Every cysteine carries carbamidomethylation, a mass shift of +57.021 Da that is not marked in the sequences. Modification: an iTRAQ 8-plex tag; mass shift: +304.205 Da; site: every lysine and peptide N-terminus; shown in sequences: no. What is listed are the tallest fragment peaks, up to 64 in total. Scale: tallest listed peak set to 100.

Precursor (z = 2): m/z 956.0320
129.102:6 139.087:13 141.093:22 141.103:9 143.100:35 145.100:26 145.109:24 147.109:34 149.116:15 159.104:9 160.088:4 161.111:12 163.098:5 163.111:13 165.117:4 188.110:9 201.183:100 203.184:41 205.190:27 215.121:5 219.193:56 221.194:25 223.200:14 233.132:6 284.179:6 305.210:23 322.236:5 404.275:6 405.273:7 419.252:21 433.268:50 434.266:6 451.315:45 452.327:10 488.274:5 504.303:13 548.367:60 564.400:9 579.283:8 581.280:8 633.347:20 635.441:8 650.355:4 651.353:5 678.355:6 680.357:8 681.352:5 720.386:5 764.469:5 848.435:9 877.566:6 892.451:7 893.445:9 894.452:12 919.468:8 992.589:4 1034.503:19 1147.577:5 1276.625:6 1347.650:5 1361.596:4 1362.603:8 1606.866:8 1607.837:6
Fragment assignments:
305.210 tag ion
405.273 a1
433.268 b1
451.315 y1
488.274 y6-NH3++
504.303 b2
564.400 y2
633.347 b3
635.441 y3
720.386 b4
764.469 y4
848.435 b5
877.566 y5
919.468 b6
992.589 y6
1034.503 b7
1147.577 b8
1276.625 b9
1347.650 b10
Possible identities:
1. QAESQAN[Deamidated]LEALK 99%
Modified residues: deamidation on N7
Bond coverage: 11 of 11
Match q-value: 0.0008
Organism: Microcystis aeruginosa

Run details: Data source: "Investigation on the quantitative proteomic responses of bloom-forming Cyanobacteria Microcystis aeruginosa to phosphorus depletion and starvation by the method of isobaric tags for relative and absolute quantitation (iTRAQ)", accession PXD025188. Sample: Microcystis aeruginosa. Recorded for this sample: strain: FACHB-905; material: cells; medium: BG-11 with varied phosphorus; time: 7 days; mixed conditions: phosphorus 5.4 mg/L (2 replicates), 0.054 mg/L (3 replicates), 0 mg/L (3 replicates); fraction: SCX fraction 6. The proteins underwent trypsin digestion. Fragmentation was carried out by HCD, with Q Exactive HF as the instrument.